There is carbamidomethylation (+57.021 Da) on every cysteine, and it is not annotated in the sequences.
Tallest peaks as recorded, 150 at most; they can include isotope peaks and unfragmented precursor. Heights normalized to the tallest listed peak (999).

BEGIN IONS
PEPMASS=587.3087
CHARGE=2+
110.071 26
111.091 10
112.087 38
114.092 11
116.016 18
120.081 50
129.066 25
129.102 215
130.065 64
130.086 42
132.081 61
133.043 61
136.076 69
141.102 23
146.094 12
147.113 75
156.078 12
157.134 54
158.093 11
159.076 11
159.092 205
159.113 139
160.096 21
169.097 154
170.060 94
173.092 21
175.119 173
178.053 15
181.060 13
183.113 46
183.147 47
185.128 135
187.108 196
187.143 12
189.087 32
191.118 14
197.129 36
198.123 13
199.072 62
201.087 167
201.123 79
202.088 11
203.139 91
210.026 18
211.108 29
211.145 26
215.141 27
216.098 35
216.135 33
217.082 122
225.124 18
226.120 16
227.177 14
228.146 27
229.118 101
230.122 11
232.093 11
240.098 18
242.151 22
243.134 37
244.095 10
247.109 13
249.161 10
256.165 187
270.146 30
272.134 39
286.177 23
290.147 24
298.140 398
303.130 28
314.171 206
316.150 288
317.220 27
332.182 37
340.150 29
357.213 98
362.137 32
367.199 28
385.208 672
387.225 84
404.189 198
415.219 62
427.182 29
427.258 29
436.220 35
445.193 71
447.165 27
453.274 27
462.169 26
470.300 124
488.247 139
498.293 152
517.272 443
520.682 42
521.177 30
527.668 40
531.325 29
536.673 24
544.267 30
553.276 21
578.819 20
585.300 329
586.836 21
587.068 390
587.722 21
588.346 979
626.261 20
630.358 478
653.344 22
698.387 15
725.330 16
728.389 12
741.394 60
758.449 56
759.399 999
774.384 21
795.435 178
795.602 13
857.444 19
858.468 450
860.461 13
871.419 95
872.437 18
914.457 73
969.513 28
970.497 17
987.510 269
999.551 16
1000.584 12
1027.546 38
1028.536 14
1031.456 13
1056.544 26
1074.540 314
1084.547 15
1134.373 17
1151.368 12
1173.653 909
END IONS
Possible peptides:
- VSEVEIINDR, probability 0.99
Monoisotopic mass: 1172.6037 Da | Explained intensity: 42% | Backbone bonds with an ion: 9 of 9 | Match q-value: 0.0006 | Protein: Protein LSM12 (LSM12, Q3MHD2) | Taxon: Homo sapiens | Measured neutral mass: 1172.603 Da | Specificity: one end was not made by the enzyme | Residues the ladder does not order: none
Assignments: y6 at 759.40 | y5 at 630.36 | y7 at 858.47 | y4 at 517.27 | b3-H2O at 298.14 | y9 at 1074.54 | b3 at 316.15 | y8 at 987.51 | y3 at 404.19 | b2 at 187.11 | y1 at 175.12 | b2-H2O at 169.10 | a2 at 159.11 | int. SE at 217.08 | int. EV at 229.12 | a4 at 387.23 | int. EV-CO at 201.12 | int. SEVE at 445.19 | int. SE-H2O at 199.07 | b4 at 415.22 | y6-H2O at 741.39 | y2-H2O at 272.13 | immonium R-NH3 at 112.09 | int. EI at 243.13 | int. SE-CO at 189.09 | b5 at 544.27 | int. EV-H2O at 211.11 | int. EI-CO at 215.14 | y2 at 290.15 | int. EI-H2O at 225.12 | int. II at 227.18 | y1-NH3 at 158.09 | int. EV isotope at 230.12

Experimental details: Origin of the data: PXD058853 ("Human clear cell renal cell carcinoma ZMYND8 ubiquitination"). The analysed material came from Homo sapiens. Digested with trypsin. Data acquired on LTQ Orbitrap Elite. Multiply charged fragments may be listed at their singly charged m/z, since the data were charge-deconvoluted.